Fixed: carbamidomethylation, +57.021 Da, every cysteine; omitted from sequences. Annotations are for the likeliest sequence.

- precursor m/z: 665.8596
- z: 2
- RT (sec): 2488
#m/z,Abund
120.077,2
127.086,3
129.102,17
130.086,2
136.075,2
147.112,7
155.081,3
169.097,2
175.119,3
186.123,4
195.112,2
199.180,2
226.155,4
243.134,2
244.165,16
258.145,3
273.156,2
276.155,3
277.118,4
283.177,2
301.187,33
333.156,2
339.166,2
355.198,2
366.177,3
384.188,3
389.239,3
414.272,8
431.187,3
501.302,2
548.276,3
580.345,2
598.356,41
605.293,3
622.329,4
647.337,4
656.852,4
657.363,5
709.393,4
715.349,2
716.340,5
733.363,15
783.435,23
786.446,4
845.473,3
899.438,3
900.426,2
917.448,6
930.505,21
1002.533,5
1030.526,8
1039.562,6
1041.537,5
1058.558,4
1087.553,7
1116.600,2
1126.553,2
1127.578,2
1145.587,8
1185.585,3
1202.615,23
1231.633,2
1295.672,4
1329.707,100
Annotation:
  147.112 y1
  244.165 y2
  301.187 y3
  414.272 y4
  501.302 y5
  598.356 y6
  783.435 y8
  930.505 y9
  1058.558 y10
  1145.587 y11
  1202.615 y12
  186.123 b2
  273.156 b3
  548.276 b5
  733.363 b7
  917.448 b9
  1030.526 b10
  1087.553 b11
  129.102 y1-H2O
  130.086 y1-NH3
  226.155 y2-H2O
  283.177 y3-H2O
  580.345 y6-H2O
  709.393 y7-NH3
  355.198 y7-NH3²⁺
  1041.537 y10-NH3
  1127.578 y11-H2O
  1185.585 y12-NH3
  169.097 b2-NH3
  384.188 b4-NH3
  715.349 b7-H2O
  716.340 b7-NH3
  899.438 b9-H2O
  900.426 b9-NH3
  1002.533 a10
  656.852 p-H2O²⁺
  127.086 int GP-CO
  155.081 int GP
  258.145 int SIG
  333.156 int QFG
Proposed sequence: KGSQFGQPSIGPK, high
Formula: C59H95N17O18 | Explained intensity: 65% | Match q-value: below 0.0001 | Neutral mass: 1329.705 Da | Residues whose order the peaks leave open: G6-Q7

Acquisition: Recorded for this sample: organism: Cuerna striata; material: spermatostyles (pooled from several males); extract: SDS-PAGE gel slice, in-gel tryptic digest; fraction: gel slice 3. Cleavage enzyme: trypsin. The mass spectrometer was Orbitrap Fusion Lumos.